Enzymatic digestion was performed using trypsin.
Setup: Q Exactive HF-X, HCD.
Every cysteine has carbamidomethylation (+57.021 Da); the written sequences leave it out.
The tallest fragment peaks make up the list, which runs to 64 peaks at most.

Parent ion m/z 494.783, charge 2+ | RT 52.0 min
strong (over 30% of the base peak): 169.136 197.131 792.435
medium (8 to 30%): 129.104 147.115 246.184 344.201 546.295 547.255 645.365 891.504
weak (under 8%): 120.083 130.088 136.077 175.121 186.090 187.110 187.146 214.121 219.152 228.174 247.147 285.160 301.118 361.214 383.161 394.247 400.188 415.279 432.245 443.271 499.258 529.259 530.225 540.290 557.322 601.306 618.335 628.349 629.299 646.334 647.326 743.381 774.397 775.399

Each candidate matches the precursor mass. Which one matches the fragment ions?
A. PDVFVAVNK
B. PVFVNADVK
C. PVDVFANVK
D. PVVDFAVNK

B fits best. Matched b and y ion counts: 2 for A, 12 for B, 6 for C and 4 for D.

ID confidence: 99%
Annotation:
120.083	immonium F
129.104	y1-H2O+
130.088	y1-NH3+
147.115	y1+
169.136	a2+
186.090	internal NA
197.131	b2+
214.121	internal VN
219.152	internal VF-CO
228.174	y2-H2O+
246.184	y2+
247.147	internal VF
285.160	internal VNA
301.118	internal NAD
344.201	b3+
361.214	y3+
400.188	internal VNAD
443.271	b4+
540.290	b5-NH3+
546.295	y5+
628.349	b6+
645.365	y6+
743.381	b7+
792.435	y7+
891.504	y8+